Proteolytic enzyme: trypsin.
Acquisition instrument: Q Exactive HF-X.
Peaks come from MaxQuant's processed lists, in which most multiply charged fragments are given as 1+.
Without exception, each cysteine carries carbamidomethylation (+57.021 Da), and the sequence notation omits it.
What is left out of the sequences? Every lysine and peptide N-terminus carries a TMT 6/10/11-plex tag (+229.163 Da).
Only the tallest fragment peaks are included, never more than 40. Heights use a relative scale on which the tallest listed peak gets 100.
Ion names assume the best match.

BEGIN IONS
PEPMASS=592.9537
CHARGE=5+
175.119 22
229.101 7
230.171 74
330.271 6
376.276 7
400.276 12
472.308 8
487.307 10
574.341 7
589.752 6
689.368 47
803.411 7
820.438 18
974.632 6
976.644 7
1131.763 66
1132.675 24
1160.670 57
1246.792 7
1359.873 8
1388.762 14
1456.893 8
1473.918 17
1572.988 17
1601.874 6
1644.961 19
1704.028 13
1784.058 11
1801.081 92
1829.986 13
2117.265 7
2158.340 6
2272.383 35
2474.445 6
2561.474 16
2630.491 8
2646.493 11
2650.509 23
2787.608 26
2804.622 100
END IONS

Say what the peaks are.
{"175.12": "y1 +R", "1131.76": "y5", "1246.79": "y6 +D", "1359.87": "y7 +L", "1473.92": "y8 +N", "1572.99": "y9 +V", "1704.03": "y10 +M", "1801.08": "y11 +P", "2158.34": "y12 +K", "2272.38": "y13 +N", "2474.45": "y15 +SD", "2561.47": "y16 +S", "400.28": "b2 +GL", "487.31": "b3 +S", "574.34": "b4 +S", "689.37": "b5 +D", "803.41": "b6 +N", "1160.67": "b7 +K", "1388.76": "b9 +PM", "1601.87": "b11 +VN", "1829.99": "b13 +LD", "1456.89": "y8-NH3", "1784.06": "y11-NH3", "1132.68": "a7", "229.10": "int(PM)", "472.31": "int(NK)", "230.17": "cleaved tag"}

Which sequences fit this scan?
GLSSDNKPMVNLDKLKER (confidence 99%)

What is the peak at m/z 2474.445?
That peak, m/z 2474.445, is y15: the last 15 residues (SDNKPMVNLDKLKER), charge 1+.

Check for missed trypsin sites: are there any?
Missed sites: 2, after K14 and K16.

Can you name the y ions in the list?
y1, y5, y6, y7, y8, y9, y10, y11, y12, y13, y15 and y16.

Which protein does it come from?
SAP domain-containing ribonucleoprotein (SARNP, P82979), residues 136 to 153.